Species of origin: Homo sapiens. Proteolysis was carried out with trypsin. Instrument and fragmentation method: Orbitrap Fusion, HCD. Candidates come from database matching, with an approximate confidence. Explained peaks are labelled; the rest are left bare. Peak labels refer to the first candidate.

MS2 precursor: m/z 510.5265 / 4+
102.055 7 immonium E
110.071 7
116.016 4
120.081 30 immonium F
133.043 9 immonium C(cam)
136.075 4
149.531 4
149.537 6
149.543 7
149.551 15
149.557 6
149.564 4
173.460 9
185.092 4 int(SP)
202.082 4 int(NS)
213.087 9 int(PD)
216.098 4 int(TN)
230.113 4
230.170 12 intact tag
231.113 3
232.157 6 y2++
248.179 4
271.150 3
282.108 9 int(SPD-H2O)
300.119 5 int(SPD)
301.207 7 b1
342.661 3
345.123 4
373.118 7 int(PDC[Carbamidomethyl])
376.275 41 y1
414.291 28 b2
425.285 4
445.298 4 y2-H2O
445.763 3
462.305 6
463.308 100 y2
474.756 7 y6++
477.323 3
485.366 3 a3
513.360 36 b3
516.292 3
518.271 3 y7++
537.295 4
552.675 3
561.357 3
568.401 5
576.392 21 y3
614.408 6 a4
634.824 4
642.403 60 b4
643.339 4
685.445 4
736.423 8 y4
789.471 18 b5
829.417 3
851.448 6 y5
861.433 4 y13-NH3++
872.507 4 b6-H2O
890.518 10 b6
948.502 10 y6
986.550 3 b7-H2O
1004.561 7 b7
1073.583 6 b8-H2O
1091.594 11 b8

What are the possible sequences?
[TMT6plex]-ALVEFTNSPDC[Carbamidomethyl]LSK[TMT6plex] [0.99]

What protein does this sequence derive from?
Exportin-7 (XPO7, Q9UIA9), residues 33 to 46.

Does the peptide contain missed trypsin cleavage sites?
No missed sites.